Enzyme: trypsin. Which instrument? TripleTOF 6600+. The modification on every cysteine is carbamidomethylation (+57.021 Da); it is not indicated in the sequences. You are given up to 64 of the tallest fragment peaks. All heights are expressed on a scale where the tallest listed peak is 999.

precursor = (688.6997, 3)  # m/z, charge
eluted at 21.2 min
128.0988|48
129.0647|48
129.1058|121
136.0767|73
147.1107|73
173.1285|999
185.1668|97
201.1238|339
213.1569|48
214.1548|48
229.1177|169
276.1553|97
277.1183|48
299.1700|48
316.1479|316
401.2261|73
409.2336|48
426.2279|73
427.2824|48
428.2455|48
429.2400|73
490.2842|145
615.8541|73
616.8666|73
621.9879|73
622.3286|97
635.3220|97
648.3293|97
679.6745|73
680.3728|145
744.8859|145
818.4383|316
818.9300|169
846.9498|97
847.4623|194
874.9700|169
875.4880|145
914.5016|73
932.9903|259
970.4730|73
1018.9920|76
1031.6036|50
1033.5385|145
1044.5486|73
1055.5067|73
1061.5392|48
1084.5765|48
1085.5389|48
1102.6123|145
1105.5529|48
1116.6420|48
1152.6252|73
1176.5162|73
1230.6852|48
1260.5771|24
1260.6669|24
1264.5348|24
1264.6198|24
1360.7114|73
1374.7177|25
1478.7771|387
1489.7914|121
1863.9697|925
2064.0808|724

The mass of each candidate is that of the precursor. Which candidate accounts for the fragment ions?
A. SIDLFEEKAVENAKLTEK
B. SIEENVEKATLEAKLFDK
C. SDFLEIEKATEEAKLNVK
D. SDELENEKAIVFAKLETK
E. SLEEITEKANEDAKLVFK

Which one? A, SIDLFEEKAVENAKLTEK.

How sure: 99%
Matched peaks: y1 (147.1107), y2 (276.1553), y4 (490.2842), y10 (1102.6123), y11 (1230.6852), y11++ (615.8541), y12++ (680.3728), y13++ (744.8859), y14++ (818.4383), y15++ (874.9700), y16 (1863.9697), b2 (201.1238), b3 (316.1479), b4 (429.2400), b9 (1033.5385), y8-H2O (914.5016), a2 (173.1285), precursor (2064.0808), int(ID) (229.1177), int(FE) (277.1183), int(EKAV) (428.2455)